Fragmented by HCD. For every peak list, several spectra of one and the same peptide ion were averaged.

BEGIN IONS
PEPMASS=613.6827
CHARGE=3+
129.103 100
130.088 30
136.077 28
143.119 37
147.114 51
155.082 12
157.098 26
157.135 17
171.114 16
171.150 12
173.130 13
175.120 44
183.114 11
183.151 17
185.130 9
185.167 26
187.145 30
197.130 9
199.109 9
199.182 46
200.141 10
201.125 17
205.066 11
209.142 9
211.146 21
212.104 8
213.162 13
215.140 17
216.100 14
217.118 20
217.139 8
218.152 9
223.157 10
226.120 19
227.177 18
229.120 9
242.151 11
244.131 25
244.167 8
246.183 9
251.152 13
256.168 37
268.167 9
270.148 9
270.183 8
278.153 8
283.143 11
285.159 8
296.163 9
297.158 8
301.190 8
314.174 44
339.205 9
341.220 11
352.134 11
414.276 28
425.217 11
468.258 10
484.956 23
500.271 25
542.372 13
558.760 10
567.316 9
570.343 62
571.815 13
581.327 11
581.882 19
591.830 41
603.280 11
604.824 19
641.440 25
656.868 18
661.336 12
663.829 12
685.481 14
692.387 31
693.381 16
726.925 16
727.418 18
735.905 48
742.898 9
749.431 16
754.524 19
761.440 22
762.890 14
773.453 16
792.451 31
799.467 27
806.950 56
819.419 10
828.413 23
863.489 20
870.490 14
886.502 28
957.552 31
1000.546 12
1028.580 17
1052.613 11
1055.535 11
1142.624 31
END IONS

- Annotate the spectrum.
  147.11 [y1+ +K], 218.15 [y2+ +A], 799.47 [y7+], 886.50 [y8+ +S], 957.55 [y9+ +A], 1028.58 [y10+ +A], 1142.62 [y11+ +N], 571.82 [y11++], 656.87 [y13++ +GI], 692.39 [y14++ +A], 735.91 [y15++ +S], 792.45 [y16++ +L], 870.49 [y18++ +GV], 157.10 [b2+ +VG], 256.17 [b3+ +V], 130.09 [y1-NH3+], 200.14 [y2-H2O+], 201.13 [y2-NH3+], 129.10 [a2+], 216.10 [internal SAG], 242.15 [internal AGI], 270.18 [internal GVL], 285.16 [internal GIN], 296.16 [internal ELA-H2O], 314.17 [internal ELA]

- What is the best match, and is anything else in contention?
  VGVLSAGINAASPNKELAK
Confidence: 0.99

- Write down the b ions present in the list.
  b2 and b3.

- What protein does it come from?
  Maltose/maltodextrin-binding periplasmic protein (malE, P0AEX9), residues 285 to 303.

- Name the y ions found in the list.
  y1, y2, y7, y8, y9, y10, y11, y13, y14, y15, y16 and y18.